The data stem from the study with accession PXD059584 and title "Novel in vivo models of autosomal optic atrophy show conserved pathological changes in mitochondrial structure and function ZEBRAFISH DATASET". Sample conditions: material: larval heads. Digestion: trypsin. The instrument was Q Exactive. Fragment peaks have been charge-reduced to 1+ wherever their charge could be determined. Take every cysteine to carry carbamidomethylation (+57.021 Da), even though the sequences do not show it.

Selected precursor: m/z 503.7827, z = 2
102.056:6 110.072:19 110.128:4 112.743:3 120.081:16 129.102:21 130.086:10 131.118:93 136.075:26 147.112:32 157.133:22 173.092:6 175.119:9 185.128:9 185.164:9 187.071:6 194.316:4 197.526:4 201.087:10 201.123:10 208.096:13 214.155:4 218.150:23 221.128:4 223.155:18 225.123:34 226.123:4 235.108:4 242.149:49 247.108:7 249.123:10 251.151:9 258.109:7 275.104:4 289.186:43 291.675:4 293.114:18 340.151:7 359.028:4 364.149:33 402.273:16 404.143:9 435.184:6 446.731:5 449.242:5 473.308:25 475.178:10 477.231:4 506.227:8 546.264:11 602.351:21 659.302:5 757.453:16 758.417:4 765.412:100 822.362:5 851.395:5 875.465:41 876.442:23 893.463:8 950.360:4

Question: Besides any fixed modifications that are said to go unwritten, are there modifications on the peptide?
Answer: No modifications to list.

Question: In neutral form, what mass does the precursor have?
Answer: 1005.551 Da, i.e. (m/z − 1.00728) × 2.

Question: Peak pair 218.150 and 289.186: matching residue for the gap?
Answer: Gap: 71.036 | Match: alanine (A) | Residue mass: 71.037

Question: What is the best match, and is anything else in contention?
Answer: LQYEAIAAK (confident, 99%)

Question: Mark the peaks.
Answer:
m/z 102.06: immonium E
m/z 129.10: y1-18
m/z 130.09: y1-17
m/z 136.08: immonium Y
m/z 147.11: y1
m/z 157.13: int(AI-28)
m/z 173.09: int(EA-28)
m/z 185.13: int(AI)
m/z 201.09: int(EA)
m/z 201.12: y2-17
m/z 214.16: a2
m/z 218.15: y2
m/z 225.12: b2-17
m/z 242.15: b2
m/z 275.10: int(YE-18)
m/z 289.19: y3
m/z 293.11: int(YE)
m/z 364.15: int(YEA)
m/z 402.27: y4
m/z 473.31: y5
m/z 477.23: int(YEAI)
m/z 602.35: y6
m/z 765.41: y7
m/z 875.47: y8-18
m/z 876.44: y8-17
m/z 893.46: y8

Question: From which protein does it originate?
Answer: Desmin (desma, F1R8W3), residues 273 to 281.

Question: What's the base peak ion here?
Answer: The ion observed at m/z 765.412 is y7. It represents the last 7 residues (YEAIAAK), charge 1+.

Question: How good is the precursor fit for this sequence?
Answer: m/z (calc) = 503.7820; error = +1.3 ppm.

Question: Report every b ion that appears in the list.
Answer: b2.